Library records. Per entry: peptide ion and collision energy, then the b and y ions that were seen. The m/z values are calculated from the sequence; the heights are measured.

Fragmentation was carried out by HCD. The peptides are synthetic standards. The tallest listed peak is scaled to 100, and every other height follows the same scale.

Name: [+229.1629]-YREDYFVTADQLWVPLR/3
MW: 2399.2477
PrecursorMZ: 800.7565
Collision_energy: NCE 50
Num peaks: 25
175.119 55 y1
275.171 11 b2++
288.203 4 y2
339.692 8 b3++
385.256 27 y3
393.234 16 b1
397.206 100 b4++
478.737 10 b5++
484.324 9 y4
549.335 5 b2
552.272 12 b6++
601.806 4 b7++
652.330 3 b8++
670.404 9 y5
678.377 4 b3
745.362 3 b10++
783.488 4 y6
793.404 29 b4
956.468 7 b5
1026.573 2 y8
1097.610 1 y9
1103.536 5 b6
1198.658 1 y10
1202.604 2 b7
1489.716 2 b10

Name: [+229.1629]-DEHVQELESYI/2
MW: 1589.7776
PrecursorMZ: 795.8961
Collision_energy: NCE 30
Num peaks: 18
295.165 8 y2
345.197 4 b1
382.197 1 y3
419.716 27 b5++
474.240 3 b2
484.238 100 b6++
511.240 1 y4
540.780 48 b7++
605.301 58 b8++
611.299 16 b3
648.817 39 b9++
710.367 20 b4
730.349 3 b10++
838.426 11 b5
967.468 9 b6
1080.552 6 b7
1209.595 5 b8
1296.627 2 b9

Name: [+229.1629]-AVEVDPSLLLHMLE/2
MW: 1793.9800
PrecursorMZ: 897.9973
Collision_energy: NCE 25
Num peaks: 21
301.207 3 b1
392.185 2 y3
400.276 3 b2
529.244 30 y4
529.318 2 b3
628.387 3 b4
642.328 9 y5
702.408 85 b11++
743.414 59 b5
755.412 4 y6
767.929 100 b12++
824.471 90 b13++
868.496 1 y7
927.498 3 b7
1040.583 9 b8
1052.581 31 y9
1153.667 15 b9
1167.608 1 y10
1266.751 35 b10
1395.719 1 y12
1494.787 1 y13

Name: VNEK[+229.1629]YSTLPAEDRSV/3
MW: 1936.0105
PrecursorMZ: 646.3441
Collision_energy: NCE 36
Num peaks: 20
214.119 5 b2
343.161 3 b3
350.713 5 b4++
361.219 10 y3
387.193 17 y7++
432.245 3 b5++
476.246 11 y4
605.289 11 y5
676.326 15 y6
700.419 7 b4
773.379 100 y7
797.936 4 y12++
862.457 5 y13++
863.482 3 b5
886.463 7 y8
919.478 2 y14++
987.511 13 y9
1051.562 6 b7
1074.543 8 y10
1237.606 2 y11

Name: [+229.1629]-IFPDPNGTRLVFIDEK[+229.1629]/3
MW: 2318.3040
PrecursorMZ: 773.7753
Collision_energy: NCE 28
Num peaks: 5
343.254 5 b1
505.318 10 y2
702.402 48 b4
809.462 100 y12++
908.004 5 b14++

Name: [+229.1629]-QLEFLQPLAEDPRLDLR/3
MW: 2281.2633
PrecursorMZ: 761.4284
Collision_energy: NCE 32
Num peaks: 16
120.081 2 imm F
175.119 7 y1
288.203 100 y2
358.229 7 b1
385.238 72 y6++
471.313 3 b2
600.355 9 b3
647.859 1 y11++
747.424 11 b4
769.468 6 y6
860.508 8 b5
884.495 1 y7
963.028 1 y16++
988.567 11 b6
998.041 8 b15++
1513.810 8 b11

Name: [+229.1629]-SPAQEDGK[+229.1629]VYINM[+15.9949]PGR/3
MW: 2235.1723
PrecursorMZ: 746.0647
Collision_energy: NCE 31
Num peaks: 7
317.202 40 b1
685.888 20 b9++
690.387 100 y10++
767.419 20 b10++
857.420 80 b6
880.983 40 b12++
960.496 60 y15++

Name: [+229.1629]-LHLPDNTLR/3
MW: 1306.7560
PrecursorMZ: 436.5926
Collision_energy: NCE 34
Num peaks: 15
175.119 10 y1
240.660 20 b2++
288.203 3 y2
297.202 2 b3++
343.254 40 b1
358.190 28 y6++
389.251 4 y3
403.242 1 b5++
460.264 1 b6++
480.313 100 b2
503.294 30 y4
593.397 13 b3
618.321 31 y5
715.373 56 y6
828.457 2 y7

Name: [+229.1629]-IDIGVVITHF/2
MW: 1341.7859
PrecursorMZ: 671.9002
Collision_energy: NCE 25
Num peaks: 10
303.145 87 y2
343.254 13 b1
404.193 60 y3
458.281 20 b2
517.277 20 y4
589.361 100 b9++
727.455 33 b5
826.524 47 b6
939.608 67 b7
1040.655 93 b8

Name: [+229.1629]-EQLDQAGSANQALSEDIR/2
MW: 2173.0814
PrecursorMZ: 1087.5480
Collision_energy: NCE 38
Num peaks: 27
175.119 18 y1
288.203 100 y2
359.213 25 b1
403.230 6 y3
487.271 26 b2
532.273 2 y4
600.355 9 b3
619.305 5 y5
715.382 43 b4
732.389 6 y6
803.426 4 y7
843.441 14 b5
914.478 10 b6
931.484 2 y8
971.500 4 b7
1045.527 2 y9
1058.532 4 b8
1116.564 3 y10
1129.569 3 b9
1203.596 2 y11
1243.612 4 b10
1260.618 7 y12
1331.655 4 y13
1371.670 2 b11
1442.707 5 b12
1459.714 7 y14
1574.740 2 y15

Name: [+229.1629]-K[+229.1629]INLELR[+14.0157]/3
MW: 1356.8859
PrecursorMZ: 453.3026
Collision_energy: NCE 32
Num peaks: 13
189.135 44 y1
294.218 18 b1++
302.219 81 y2
350.760 8 b2++
407.781 32 b3++
431.261 4 y3
464.323 24 b4++
528.845 100 b5++
544.345 4 y4
585.387 14 b6++
587.428 2 b1
658.388 7 y5
771.472 6 y6

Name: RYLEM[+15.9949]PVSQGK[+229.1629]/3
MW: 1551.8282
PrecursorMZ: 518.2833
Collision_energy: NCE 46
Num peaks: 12
320.172 14 b2
355.171 1 b5++
376.276 20 y1
433.256 20 b3
433.297 36 y2
561.356 11 y3
562.298 100 b4
617.339 23 y9++
648.388 43 y4
709.334 31 b5
747.456 2 y5
844.509 1 y6